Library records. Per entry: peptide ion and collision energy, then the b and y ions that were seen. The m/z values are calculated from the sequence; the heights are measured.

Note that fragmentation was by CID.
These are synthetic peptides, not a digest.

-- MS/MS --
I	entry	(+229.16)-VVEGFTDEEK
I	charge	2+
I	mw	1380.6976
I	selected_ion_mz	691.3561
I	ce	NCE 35
276.155 19 (y(2))
311.140 1 (y(5) 2+)
329.239 18 (b(1))
405.198 14 (y(3))
413.185 1 (y(7) 2+)
428.307 16 (b(2))
477.706 2 (y(8) 2+)
520.225 15 (y(4))
557.350 37 (b(3))
614.371 19 (b(4))
621.273 12 (y(5))
761.440 36 (b(5))
768.341 4 (y(6))
825.362 33 (y(7))
862.487 37 (b(6))
954.405 11 (y(8))
977.514 100 (b(7))
1053.474 25 (y(9))
1106.557 94 (b(8))
1235.599 66 (b(9))

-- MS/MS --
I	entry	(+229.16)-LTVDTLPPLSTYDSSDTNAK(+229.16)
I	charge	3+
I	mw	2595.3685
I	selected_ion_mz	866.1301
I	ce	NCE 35
343.254 3 (b(1))
376.276 21 (y(1))
444.302 1 (b(2))
447.313 18 (y(2))
476.251 4 (y(7) 2+)
533.764 2 (y(8) 2+)
543.370 6 (b(3))
561.356 13 (y(3))
615.296 11 (y(9) 2+)
658.397 16 (b(4))
662.403 30 (y(4))
665.820 7 (y(10) 2+)
759.445 38 (b(5))
765.878 6 (y(12) 2+)
777.430 27 (y(5))
814.404 11 (y(13) 2+)
872.529 100 (b(6))
919.473 2 (y(15) 2+)
951.494 16 (y(7))
969.582 2 (b(7))
1066.521 31 (y(8))
1077.044 2 (y(18) 2+)
1127.568 5 (y(19) 2+)
1179.719 16 (b(9))
1229.585 7 (y(9))
1266.751 8 (b(10))
1330.632 4 (y(10))
1367.798 7 (b(11))
1417.664 2 (y(11))
1645.889 3 (b(13))

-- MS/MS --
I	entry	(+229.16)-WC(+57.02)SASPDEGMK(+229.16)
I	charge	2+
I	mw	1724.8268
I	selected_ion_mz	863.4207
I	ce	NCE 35
376.276 23 (y(1))
416.250 19 (b(1))
507.316 5 (y(2))
564.338 45 (y(3))
576.280 16 (b(2))
655.800 1 (y(10) 2+)
663.312 14 (b(3))
693.380 100 (y(4))
734.349 33 (b(4))
808.407 7 (y(5))
821.381 58 (b(5))
905.460 62 (y(6))
992.492 31 (y(7))
1033.461 73 (b(7))
1063.529 13 (y(8))
1150.561 21 (y(9))
1162.504 22 (b(8))
1219.525 8 (b(9))
1310.592 18 (y(10))
1350.566 8 (b(10))

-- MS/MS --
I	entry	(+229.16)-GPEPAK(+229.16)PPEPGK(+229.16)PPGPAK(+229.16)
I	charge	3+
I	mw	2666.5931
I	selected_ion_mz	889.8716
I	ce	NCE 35
272.686 1 (y(3) 2+)
287.192 3 (b(1))
349.724 2 (y(5) 2+)
376.276 10 (y(1))
398.250 12 (y(6) 2+)
447.313 4 (y(2))
513.287 19 (b(3))
519.821 18 (b(6) 2+)
544.366 7 (y(3))
568.347 3 (b(7) 2+)
576.879 4 (y(7) 2+)
601.387 19 (y(4))
605.390 1 (y(8) 2+)
610.340 1 (b(4))
653.916 64 (y(9) 2+)
681.377 66 (b(5))
698.440 20 (y(5))
718.437 3 (y(10) 2+)
729.922 2 (b(10) 2+)
758.432 5 (b(11) 2+)
766.964 2 (y(11) 2+)
795.493 100 (y(6))
815.490 41 (y(12) 2+)
937.061 78 (b(12) 2+)
985.588 7 (b(13) 2+)
994.119 3 (y(13) 2+)
1029.638 2 (y(14) 2+)
1038.635 43 (b(6))
1062.625 5 (b(15) 2+)
1078.164 23 (y(15) 2+)
1135.688 2 (b(7))
1146.670 3 (b(17) 2+)
1152.750 5 (y(7))
1191.212 9 (y(17) 2+)
1209.772 2 (y(8))
1306.825 30 (y(9))
1361.783 23 (b(9))
1435.867 2 (y(10))
1515.857 1 (b(11))
1532.920 8 (y(11))
1629.973 13 (y(12))
1873.115 6 (b(12))

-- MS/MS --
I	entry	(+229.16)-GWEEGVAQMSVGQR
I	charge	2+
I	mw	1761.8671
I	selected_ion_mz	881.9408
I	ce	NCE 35
287.192 12 (b(1))
303.178 1 (y(2))
360.199 8 (y(3))
459.267 10 (y(4))
473.271 27 (b(2))
488.256 1 (y(9) 2+)
516.766 3 (y(10) 2+)
546.299 23 (y(5))
581.288 2 (y(11) 2+)
602.314 77 (b(3))
677.340 21 (y(6))
731.356 79 (b(4))
738.849 1 (y(13) 2+)
788.378 85 (b(5))
805.398 33 (y(7))
876.436 5 (y(8))
887.446 38 (b(6))
958.483 50 (b(7))
975.504 24 (y(9))
1032.526 100 (y(10))
1086.542 58 (b(8))
1161.568 73 (y(11))
1217.582 30 (b(9))
1290.611 34 (y(12))
1304.614 18 (b(10))
1403.683 13 (b(11))
1460.704 7 (b(12))
1476.690 17 (y(13))
1588.763 27 (b(13))

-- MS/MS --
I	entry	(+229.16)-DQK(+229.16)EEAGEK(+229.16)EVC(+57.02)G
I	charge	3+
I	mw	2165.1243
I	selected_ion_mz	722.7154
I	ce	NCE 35
236.070 2 (y(2))
345.197 40 (b(1))
415.760 9 (b(3) 2+)
473.256 6 (b(2))
480.282 47 (b(4) 2+)
544.803 100 (b(5) 2+)
580.322 23 (b(6) 2+)
608.832 15 (b(7) 2+)
668.816 4 (y(10) 2+)
673.354 40 (b(8) 2+)
821.439 30 (y(5))
830.514 4 (b(3))
847.445 15 (y(11) 2+)
851.983 15 (b(9) 2+)
911.474 68 (y(12) 2+)
916.504 15 (b(10) 2+)
950.481 8 (y(6))
959.556 13 (b(4))
966.038 21 (b(11) 2+)
1007.503 42 (y(7))
1078.540 34 (y(8))
1088.599 8 (b(5))
1159.636 4 (b(6))
1207.583 13 (y(9))
1336.625 6 (y(10))
1345.700 6 (b(8))

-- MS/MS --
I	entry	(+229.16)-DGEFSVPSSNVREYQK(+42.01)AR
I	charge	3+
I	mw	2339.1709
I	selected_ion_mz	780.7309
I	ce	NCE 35
345.197 22 (b(1))
402.219 1 (b(2))
416.262 1 (y(3))
531.261 6 (b(3))
544.320 3 (y(4))
546.301 5 (y(8) 2+)
603.323 2 (y(9) 2+)
646.839 2 (y(10) 2+)
678.330 6 (b(4))
690.355 2 (y(11) 2+)
707.383 9 (y(5))
738.881 8 (y(12) 2+)
752.883 8 (b(12) 2+)
765.362 12 (b(5))
788.416 2 (y(13) 2+)
817.405 6 (b(13) 2+)
831.932 6 (y(14) 2+)
836.426 8 (y(6))
864.430 13 (b(6))
898.936 2 (b(14) 2+)
905.466 17 (y(15) 2+)
961.483 1 (b(7))
962.966 4 (b(15) 2+)
969.987 1 (y(16) 2+)
998.498 100 (y(17) 2+)
1048.515 10 (b(8))
1083.537 10 (b(17) 2+)
1091.596 14 (y(8))

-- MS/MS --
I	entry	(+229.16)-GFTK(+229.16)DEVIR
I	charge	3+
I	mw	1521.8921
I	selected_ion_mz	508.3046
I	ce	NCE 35
175.119 16 (y(1))
287.192 2 (b(1))
288.203 2 (y(2))
387.271 20 (y(3))
434.260 3 (b(2))
446.786 7 (b(4) 2+)
494.803 5 (y(6) 2+)
504.300 48 (b(5) 2+)
516.314 42 (y(4))
535.308 1 (b(3))
545.327 3 (y(7) 2+)
568.821 51 (b(6) 2+)
618.355 100 (b(7) 2+)
631.341 2 (y(5))
674.897 93 (b(8) 2+)

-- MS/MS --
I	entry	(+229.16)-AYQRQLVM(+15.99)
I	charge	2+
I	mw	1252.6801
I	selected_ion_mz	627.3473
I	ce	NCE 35
265.122 3 (y(2))
301.207 6 (b(1))
374.719 7 (b(4) 2+)
438.748 5 (b(5) 2+)
464.271 5 (b(2))
495.290 27 (b(6) 2+)
506.264 2 (y(4))
544.824 100 (b(7) 2+)
592.329 6 (b(3))
662.365 2 (y(5))
748.430 4 (b(4))
790.424 3 (y(6))
876.489 1 (b(5))
953.487 7 (y(7))
989.573 6 (b(6))
1088.641 7 (b(7))

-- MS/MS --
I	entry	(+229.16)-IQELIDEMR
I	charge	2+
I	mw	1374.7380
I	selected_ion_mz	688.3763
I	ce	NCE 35
306.159 60 (y(2))
343.254 14 (b(1))
435.202 58 (y(3))
471.313 12 (b(2))
550.229 5 (y(4))
600.355 30 (b(3))
663.313 5 (y(5))
713.440 29 (b(4))
776.397 18 (y(6))
826.524 24 (b(5))
905.440 9 (y(7))
941.551 100 (b(6))
1033.498 20 (y(8))
1070.593 60 (b(7))
1201.634 9 (b(8))

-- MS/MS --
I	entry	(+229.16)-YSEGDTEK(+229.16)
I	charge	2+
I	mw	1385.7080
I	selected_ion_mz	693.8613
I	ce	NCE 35
376.276 27 (y(1))
393.234 17 (b(1))
480.266 12 (b(2))
505.318 5 (y(2))
606.366 100 (y(3))
609.308 33 (b(3))
666.330 9 (b(4))
721.393 6 (y(4))
778.414 33 (y(5))
781.357 96 (b(5))
882.404 3 (b(6))
907.457 8 (y(6))
994.489 32 (y(7))
1011.447 16 (b(7))